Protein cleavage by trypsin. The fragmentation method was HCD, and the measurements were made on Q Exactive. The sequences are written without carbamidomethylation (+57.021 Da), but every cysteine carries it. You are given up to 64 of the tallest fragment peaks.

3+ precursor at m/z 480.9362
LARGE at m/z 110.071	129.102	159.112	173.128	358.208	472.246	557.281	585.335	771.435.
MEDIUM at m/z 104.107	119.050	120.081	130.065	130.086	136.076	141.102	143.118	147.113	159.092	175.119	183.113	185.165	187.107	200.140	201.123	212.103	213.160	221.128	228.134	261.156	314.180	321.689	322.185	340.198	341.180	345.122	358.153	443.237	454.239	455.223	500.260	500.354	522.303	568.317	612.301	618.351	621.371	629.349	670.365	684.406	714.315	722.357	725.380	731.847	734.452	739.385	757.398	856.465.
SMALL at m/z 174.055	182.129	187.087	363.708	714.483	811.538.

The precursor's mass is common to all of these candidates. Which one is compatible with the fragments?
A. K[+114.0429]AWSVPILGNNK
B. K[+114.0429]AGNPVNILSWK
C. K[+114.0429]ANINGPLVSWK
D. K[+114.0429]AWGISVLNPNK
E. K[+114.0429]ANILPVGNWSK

Result: D, K[+114.0429]AWGISVLNPNK.

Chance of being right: 99%
Marked peaks: 358.208 y3 | 585.335 y5 | 159.112 int SV-CO | 557.281 b4 | 472.246 y4 | 129.102 y1-H2O | 771.435 y7 | 173.128 int IS-CO | 670.365 b5 | 757.398 b6 | 159.092 W immonium | 212.103 int NP | 684.406 y6 | 187.107 int SV | 739.385 b6-H2O | 856.465 b7 | 341.180 y3-NH3 | 261.156 y2 | 228.134 int LN | 455.223 y4-NH3 | 500.260 b3 | 314.180 b2 | 147.113 y1 | 201.123 int IS | 454.239 y4-H2O | 340.198 y3-H2O | 200.140 int LN-CO | 185.165 int VL-CO | 183.113 int IS-H2O | 130.086 y1-NH3 | 213.160 int VL
Likely interfering peptide: GRTWKPTLVILR [z=3] - 175.119 y1 | 500.354 y4 | 629.349 b5 | 714.483 y6 | 811.538 y7